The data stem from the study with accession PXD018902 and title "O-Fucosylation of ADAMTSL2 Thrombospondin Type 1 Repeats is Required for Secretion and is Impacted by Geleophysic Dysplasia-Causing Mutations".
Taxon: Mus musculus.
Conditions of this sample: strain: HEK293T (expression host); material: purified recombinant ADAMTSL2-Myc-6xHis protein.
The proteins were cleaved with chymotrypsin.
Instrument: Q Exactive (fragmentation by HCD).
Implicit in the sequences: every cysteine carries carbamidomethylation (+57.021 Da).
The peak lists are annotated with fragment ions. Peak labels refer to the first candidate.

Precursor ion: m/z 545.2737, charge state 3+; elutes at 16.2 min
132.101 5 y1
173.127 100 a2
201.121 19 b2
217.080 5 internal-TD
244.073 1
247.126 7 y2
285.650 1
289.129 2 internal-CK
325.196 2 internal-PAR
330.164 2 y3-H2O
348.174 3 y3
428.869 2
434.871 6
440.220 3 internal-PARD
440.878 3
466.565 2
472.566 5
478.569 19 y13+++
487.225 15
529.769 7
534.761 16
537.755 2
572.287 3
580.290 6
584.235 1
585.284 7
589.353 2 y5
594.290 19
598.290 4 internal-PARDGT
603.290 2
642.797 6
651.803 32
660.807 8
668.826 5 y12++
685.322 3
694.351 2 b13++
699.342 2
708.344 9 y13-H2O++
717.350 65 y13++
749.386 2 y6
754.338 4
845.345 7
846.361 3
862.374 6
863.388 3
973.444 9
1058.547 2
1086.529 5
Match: TVPARDGTSCKLTDL
ID confidence: 99%
Runners-up: none found
Mods: only the fixed ones | Calculated mass: 1632.8141 Da | Precursor error: -9.1 ppm | Bonds covered: 7 of 14 | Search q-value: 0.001 | Measured neutral mass: 1632.799 Da